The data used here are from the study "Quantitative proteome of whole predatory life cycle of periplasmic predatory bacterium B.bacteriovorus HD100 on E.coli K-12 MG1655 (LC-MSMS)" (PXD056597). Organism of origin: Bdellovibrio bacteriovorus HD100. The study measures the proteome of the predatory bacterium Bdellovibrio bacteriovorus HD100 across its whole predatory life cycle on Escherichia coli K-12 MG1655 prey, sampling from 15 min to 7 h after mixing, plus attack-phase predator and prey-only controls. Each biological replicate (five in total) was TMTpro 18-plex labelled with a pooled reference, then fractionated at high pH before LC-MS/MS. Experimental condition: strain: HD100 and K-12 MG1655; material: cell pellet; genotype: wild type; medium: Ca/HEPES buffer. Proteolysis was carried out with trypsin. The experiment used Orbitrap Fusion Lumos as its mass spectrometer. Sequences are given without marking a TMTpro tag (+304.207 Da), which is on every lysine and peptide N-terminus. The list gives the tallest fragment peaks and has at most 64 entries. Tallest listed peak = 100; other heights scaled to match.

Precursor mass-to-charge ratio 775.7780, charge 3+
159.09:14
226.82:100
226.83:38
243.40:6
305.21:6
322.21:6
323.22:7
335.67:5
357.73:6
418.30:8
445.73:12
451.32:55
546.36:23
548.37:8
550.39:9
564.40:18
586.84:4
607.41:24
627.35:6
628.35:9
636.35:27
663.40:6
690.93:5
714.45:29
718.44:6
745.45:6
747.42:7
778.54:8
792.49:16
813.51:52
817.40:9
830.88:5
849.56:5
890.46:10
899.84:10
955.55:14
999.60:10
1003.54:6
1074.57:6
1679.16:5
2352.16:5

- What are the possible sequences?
  IGAPAVWSQGVYGQGVK
Confidence in the match: confident
Other contenders: n/a

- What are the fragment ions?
  * 451.32 = y1
* 813.51 = b6
* 714.45 = b5
* 607.41 = y3
* 546.36 = b3
* 792.49 = y5
* 159.09 = Imm-W
* 955.55 = y6
* 999.60 = b7
* 550.39 = y2
* 418.30 = b1
* 305.21 = whole tag
* 718.44 = y4-NH3

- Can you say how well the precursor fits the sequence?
  Taking 775.7785 as the calculated m/z, the error equals -0.7 ppm.

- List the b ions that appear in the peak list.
  b1, b3, b5, b6 and b7.